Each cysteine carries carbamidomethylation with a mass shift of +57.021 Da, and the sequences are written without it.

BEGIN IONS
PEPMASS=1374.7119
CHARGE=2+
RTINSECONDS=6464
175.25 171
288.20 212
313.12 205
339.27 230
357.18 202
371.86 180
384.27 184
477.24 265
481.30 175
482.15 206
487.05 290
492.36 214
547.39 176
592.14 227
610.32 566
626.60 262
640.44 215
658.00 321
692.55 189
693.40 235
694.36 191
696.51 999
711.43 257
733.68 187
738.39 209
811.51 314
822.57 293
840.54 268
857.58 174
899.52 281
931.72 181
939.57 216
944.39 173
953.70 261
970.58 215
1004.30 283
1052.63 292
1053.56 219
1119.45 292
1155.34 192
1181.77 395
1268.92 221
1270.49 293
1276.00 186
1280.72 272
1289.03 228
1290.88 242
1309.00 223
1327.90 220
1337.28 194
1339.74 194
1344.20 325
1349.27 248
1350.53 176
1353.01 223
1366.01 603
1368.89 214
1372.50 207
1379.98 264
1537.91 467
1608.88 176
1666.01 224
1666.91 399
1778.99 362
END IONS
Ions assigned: 175.25 y1, 288.20 y2, 492.36 y4, 696.51 y6, 811.51 y7, 939.57 y8, 1052.63 y9, 1280.72 y11, 1537.91 y14, 1608.88 y15, 1666.01 y16, 1778.99 y17, 384.27 b4, 857.58 b8, 970.58 b9, 481.30 b5-NH3, 610.32 b6-NH3, 711.43 b7-NH3, 840.54 b8-NH3, 953.70 b9-NH3, 1366.01 precursor-H2O++, 1053.56 y9 isotope
Rank 1: QLAANETEIIGAGTVEVLQDGFGFLR
Estimated probability: 99%
Modified residues: none; Elemental formula: C122H194N32O40; Intensity explained: 41%; Backbone bonds with an ion: 14 of 25; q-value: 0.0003; Protein match: Transcription termination factor Rho (rho, A0A2N9AUW6); Organism: Methylorubrum extorquens; Order taken from the database: Q1-A4, N5-E8, G13-V15, E16-V17, G21-F22, G23-F24

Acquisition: The sample derives from Methylorubrum extorquens PA1. Experimental condition: strain: PA1; material: bacterial cells. The protein sample was treated with trypsin for digestion. How were the spectra acquired? On Orbitrap Fusion, using HCD. Fragment m/z values are accurate only to about 0.5.